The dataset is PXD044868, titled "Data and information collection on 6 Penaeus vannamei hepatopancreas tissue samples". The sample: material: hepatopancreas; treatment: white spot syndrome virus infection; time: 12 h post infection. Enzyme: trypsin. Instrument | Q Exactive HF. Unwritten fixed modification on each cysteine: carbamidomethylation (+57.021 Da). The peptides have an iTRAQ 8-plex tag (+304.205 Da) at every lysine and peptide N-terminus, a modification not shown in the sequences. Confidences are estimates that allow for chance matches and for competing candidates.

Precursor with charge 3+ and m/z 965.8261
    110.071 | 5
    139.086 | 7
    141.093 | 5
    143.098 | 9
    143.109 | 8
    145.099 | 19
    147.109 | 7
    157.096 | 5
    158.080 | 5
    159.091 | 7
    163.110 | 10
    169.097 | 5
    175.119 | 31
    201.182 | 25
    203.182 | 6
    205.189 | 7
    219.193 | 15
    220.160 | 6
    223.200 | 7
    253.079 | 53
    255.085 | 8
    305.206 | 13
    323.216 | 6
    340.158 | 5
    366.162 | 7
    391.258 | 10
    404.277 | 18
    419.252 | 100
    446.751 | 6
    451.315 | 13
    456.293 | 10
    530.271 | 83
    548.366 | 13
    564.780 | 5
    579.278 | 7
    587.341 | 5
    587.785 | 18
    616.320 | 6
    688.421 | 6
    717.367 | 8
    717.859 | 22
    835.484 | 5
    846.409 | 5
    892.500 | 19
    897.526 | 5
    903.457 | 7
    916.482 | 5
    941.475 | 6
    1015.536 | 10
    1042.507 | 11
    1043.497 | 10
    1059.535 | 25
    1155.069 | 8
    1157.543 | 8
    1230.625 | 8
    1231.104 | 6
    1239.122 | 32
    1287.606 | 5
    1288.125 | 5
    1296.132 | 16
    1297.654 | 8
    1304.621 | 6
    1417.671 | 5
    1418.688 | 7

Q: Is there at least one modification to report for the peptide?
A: Yes, report deamidation on N15.

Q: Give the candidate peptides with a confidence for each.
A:
1) NPAGNTGVFLADLFN(deam)GRETCPAIR	confident, 99%

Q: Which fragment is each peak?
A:
- 175.119: y1
- 456.293: y4
- 616.320: y5
- 717.367: y6
- 846.409: y7
- 1059.535: y9
- 530.271: y9++
- 587.785: y10++
- 717.859: y12++
- 1155.069: y21++
- 1239.122: y23++
- 419.252: b1
- 587.341: b3
- 916.482: b7
- 1015.536: b8
- 1304.621: b22++
- 1042.507: y9-NH3
- 1157.543: y10-NH3
- 579.278: y10-NH3++
- 1417.671: y12-NH3
- 1296.132: b22-NH3++
- 391.258: a1
- 157.096: int(GV)
- 169.097: int(PA)
- 340.158: int(PAGN)

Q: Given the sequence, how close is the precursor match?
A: The error is -3.0 ppm relative to the theoretical m/z of 965.8290.